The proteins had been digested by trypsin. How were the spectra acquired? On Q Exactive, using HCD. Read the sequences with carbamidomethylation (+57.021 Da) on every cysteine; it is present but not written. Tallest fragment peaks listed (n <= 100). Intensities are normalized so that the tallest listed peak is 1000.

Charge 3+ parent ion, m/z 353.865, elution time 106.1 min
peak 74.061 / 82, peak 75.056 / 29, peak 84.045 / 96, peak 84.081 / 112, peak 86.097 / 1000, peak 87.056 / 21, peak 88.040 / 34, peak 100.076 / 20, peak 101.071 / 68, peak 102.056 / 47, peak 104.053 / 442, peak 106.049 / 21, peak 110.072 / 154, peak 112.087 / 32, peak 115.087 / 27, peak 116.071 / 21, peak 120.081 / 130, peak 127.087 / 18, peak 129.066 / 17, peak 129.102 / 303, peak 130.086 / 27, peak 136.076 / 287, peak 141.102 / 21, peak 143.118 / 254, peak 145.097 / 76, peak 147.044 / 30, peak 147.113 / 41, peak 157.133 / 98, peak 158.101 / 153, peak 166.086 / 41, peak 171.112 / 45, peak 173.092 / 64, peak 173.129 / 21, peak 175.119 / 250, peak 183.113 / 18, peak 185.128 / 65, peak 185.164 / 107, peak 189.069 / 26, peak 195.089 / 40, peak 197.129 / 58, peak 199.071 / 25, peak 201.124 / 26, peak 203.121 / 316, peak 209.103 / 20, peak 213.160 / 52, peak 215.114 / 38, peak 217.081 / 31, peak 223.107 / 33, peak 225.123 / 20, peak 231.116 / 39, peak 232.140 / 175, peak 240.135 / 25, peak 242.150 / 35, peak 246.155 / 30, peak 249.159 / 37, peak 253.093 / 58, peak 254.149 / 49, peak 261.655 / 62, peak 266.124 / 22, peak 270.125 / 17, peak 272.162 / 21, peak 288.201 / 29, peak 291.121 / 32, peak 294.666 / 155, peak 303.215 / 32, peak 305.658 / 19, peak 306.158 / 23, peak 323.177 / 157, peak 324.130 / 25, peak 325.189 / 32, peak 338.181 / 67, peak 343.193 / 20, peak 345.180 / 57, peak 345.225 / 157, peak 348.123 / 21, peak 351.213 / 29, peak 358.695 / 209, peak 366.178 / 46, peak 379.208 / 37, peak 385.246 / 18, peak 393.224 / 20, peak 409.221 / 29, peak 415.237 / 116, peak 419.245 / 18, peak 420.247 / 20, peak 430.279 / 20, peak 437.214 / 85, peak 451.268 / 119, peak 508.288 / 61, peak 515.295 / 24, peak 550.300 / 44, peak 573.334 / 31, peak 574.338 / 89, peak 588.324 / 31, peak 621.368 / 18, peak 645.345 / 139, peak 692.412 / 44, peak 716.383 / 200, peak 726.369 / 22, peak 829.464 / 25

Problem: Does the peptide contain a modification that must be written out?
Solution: No, there is none to report.

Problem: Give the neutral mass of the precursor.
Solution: Applying (m/z − 1.00728) × 3 yields 1058.573 Da.

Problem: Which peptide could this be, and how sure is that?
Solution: MVLAGHIYR
Chance of being right: 99%

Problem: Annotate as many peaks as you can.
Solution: {"L/I immonium": 86.097, "AG-CO internal": 101.071, "M immonium": 104.053, "H immonium": 110.072, "R-NH3 immonium": 112.087, "AG internal": 129.066, "Y immonium": 136.076, "LA-CO internal": 157.133, "y1": 175.119, "LA internal": 185.128, "VL-CO internal": 185.164, "GH internal": 195.089, "a2": 203.121, "VL internal": 213.160, "b2": 231.116, "LAG internal": 242.150, "AGH internal": 266.124, "y4++": 294.666, "y5++": 323.177, "y2": 338.181, "y6++": 358.695, "LAGH internal": 379.208, "b4": 415.237, "y3": 451.268, "y4": 588.324, "y5": 645.345, "y6": 716.383, "y7": 829.464}

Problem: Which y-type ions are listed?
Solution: y1, y2, y3, y4, y5, y6 and y7.